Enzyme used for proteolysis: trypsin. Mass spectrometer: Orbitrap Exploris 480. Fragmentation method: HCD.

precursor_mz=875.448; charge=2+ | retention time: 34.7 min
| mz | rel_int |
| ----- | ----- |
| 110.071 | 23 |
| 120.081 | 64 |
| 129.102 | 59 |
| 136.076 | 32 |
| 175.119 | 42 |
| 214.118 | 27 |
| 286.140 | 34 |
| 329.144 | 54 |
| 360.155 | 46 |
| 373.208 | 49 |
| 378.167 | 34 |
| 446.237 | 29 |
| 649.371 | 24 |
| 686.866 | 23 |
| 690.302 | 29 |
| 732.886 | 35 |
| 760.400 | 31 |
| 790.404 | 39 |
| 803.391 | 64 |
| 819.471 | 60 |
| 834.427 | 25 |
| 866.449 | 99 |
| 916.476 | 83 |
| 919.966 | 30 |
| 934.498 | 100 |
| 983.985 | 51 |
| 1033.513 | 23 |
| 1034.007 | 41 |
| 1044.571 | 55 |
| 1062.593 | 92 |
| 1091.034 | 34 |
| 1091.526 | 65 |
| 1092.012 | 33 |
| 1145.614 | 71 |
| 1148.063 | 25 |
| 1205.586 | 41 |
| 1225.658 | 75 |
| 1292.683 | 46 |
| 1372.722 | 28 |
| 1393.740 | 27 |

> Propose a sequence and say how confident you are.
{"AVDATFTKLIEDEAAR": "90%"}

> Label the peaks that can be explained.
| m/z | ion |
|---|---|
| 120.081 | immonium F |
| 175.119 | y1 |
| 286.140 | b3 |
| 446.237 | y4 |
| 690.302 | y6 |
| 732.886 | y13++ |
| 790.404 | y14++ |
| 803.391 | y7 |
| 866.449 | p-H2O++ |
| 916.476 | y8 |
| 1044.571 | y9 |
| 1145.614 | y10 |
| 1292.683 | y11 |
| 1393.740 | y12 |
Likely interfering peptide: ETFFYKDGIVEFVR [z=2] - b3 378.167, y5 649.371, y7 819.471, y8 934.498, y9 1062.593, y10 1225.658, y11 1372.722